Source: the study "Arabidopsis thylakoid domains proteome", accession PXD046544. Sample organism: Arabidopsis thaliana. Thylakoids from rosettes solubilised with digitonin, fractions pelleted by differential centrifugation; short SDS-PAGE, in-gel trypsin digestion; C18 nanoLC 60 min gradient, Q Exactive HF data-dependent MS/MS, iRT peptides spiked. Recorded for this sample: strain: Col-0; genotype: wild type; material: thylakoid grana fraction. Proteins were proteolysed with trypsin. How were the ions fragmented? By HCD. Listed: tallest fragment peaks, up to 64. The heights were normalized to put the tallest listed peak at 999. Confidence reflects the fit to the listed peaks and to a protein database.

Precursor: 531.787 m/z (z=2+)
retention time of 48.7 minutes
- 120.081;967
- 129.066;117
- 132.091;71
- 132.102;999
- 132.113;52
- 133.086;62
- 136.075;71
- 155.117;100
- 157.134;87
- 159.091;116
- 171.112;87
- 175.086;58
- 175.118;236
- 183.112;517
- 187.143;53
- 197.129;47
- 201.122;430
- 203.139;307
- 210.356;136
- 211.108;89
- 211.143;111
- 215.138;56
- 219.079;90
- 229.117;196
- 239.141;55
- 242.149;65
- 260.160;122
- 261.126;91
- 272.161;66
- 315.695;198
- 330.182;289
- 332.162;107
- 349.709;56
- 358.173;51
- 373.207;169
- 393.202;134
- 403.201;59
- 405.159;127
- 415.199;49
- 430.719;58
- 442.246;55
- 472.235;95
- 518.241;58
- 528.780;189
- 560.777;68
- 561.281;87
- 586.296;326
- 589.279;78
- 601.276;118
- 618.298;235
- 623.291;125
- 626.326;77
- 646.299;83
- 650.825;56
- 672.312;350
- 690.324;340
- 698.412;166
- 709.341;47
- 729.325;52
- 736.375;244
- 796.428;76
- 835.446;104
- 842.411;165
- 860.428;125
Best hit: WAM(+15.99)LATLGAL, 40%; else WAM(+15.99)LATLGAI, 40%; else W(+15.99)AMLATLGAL, 15%
Assignments for the leading candidate:
y1: 132.102
imm. W: 159.091
y2: 203.139
y3-H2O: 242.149
y3: 260.160
internal TLG: 272.161
internal AM(+15.99)L: 332.162
internal AM(+15.99)LA: 403.201
b3: 405.159
b4: 518.241
a5: 561.281
b5: 589.279
b6-CH4SO: 626.326
b6-H2O: 672.312
b6: 690.324
b8: 860.428